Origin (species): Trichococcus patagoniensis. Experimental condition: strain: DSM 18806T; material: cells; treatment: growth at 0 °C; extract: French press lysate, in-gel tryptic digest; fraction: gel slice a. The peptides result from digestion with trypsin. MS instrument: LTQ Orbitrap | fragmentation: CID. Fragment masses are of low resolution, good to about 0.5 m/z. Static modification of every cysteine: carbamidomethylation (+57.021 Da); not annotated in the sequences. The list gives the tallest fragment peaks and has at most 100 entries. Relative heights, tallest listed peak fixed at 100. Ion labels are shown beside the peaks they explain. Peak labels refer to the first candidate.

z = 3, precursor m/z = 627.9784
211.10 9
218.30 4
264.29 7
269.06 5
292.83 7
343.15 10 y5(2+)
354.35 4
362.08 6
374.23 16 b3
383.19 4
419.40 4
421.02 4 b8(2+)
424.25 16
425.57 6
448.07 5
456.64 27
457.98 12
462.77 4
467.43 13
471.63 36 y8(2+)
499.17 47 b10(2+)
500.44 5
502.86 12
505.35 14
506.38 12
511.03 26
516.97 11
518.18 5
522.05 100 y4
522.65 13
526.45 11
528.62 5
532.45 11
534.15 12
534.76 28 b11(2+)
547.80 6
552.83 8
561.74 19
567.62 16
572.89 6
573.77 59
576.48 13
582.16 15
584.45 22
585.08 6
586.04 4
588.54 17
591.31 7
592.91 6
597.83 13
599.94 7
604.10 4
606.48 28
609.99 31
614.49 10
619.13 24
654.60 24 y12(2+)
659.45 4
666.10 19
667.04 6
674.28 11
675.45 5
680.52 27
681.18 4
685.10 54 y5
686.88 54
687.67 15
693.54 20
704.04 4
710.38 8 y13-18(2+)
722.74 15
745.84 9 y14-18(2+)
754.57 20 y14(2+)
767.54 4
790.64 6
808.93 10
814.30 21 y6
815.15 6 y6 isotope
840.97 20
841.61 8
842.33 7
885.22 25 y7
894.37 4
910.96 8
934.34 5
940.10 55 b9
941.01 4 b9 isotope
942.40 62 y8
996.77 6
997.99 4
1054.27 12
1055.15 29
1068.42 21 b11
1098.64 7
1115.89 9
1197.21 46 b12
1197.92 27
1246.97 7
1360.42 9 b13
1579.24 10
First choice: M(ox)LIAELPGVGAEYPM(diox)SR
Match confidence: probable, 85%
Alternative assignments: other [outside chance, 15%]
Elemental formula: C81H132N20O27S2
Calculated mass: 1880.9012 Da
Error: +6.4 ppm
Cleavages seen: 8 of 16
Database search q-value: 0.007